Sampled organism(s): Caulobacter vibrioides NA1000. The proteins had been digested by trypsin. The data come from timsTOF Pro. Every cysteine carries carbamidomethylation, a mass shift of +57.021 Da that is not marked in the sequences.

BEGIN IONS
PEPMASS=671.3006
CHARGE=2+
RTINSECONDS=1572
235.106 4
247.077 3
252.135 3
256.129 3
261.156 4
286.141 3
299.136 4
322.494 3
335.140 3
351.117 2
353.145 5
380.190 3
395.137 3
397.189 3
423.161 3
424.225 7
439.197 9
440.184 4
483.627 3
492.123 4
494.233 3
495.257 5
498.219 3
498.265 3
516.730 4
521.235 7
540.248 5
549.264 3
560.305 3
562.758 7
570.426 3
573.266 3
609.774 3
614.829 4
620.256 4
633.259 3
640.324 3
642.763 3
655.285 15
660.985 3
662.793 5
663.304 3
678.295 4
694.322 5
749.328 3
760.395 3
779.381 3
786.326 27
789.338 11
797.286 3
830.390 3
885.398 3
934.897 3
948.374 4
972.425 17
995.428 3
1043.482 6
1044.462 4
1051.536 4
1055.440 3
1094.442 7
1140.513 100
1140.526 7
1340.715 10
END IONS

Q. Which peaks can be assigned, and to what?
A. 261.16 y2 +NK; 424.23 y3 +Y; 495.26 y4 +A; 655.29 y5 +C; 786.33 y6 +M; 885.40 y7 +V; 972.43 y8 +S; 1043.48 y9 +A; 1140.51 y10 +P; 299.14 b3 +SNP; 353.15 b4-NH3; 439.20 b5-H2O; 440.18 b5-NH3; 662.79 p-NH3^2+; 235.11 int AY; 256.13 int PAS; 395.14 int CAY

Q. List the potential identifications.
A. SNPASVMCAYNK (0.99)

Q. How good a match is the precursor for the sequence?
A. The m/z should be 671.2999 in theory, so the error is +1.0 ppm.

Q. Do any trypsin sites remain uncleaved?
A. No.

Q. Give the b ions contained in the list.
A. b3.